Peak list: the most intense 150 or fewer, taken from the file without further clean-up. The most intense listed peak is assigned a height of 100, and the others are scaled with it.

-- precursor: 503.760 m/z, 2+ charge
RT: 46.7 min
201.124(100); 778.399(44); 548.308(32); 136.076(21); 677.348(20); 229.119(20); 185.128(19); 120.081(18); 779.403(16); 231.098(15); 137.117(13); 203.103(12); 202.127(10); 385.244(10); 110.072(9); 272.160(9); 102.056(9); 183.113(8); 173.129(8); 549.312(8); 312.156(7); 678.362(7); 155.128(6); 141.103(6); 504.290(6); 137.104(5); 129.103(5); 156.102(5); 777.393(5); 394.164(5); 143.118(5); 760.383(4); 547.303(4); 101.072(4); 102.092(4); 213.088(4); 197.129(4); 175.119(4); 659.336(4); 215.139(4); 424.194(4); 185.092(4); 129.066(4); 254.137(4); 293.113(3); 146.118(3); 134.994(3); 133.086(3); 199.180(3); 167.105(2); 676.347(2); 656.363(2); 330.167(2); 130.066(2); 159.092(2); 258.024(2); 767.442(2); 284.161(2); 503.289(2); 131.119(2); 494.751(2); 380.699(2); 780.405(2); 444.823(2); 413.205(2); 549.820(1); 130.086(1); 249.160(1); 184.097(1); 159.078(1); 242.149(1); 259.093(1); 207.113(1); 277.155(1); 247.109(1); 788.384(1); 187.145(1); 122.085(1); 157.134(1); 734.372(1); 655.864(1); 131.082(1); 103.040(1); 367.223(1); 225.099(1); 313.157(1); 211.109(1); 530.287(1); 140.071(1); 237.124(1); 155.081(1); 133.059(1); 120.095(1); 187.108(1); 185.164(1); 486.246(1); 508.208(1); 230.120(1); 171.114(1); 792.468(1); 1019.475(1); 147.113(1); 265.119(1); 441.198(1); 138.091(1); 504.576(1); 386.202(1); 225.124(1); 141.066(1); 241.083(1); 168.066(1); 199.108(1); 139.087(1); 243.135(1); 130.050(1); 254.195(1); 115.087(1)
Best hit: DLTEYLSR[+10.0083], high, 99%
Matched intensity: 64%; Cleavages seen: 6 of 7; Precursor neutral mass: 1005.505 Da
Labelled peaks:
185.13,y1
272.16,y2
385.24,y3
548.31,y4
677.35,y5
778.40,y6
229.12,b2
330.17,b3
659.34,y5-H2O
760.38,y6-H2O
380.70,y6-H2O^2
211.11,b2-H2O
312.16,b3-H2O
441.20,b4-H2O
201.12,a2
494.75,p-H2O^2
187.15,int LT-CO
197.13,int LT-H2O
203.10,int TE-CO
213.09,int TE-H2O
215.14,int LT
231.10,int TE
249.16,int YL-CO
265.12,int EY-CO
277.16,int YL
293.11,int EY
394.16,int TEY
102.06,imm E
136.08,imm Y
202.13,a2 13C
230.12,b2 13C
313.16,b3-H2O 13C
549.31,y4 13C
779.40,y6 13C
780.41,y6 13C2

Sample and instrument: The sample: organism: Homo sapiens; hepatitis C virus; strain: Huh7.5; material: cell lysate streptavidin pull-down; extract: biotinylated proteins, streptavidin enrichment, in-gel trypsin digest. Peptides were generated by digestion with trypsin. The fragmentation method was HCD, and the measurements were made on Q Exactive.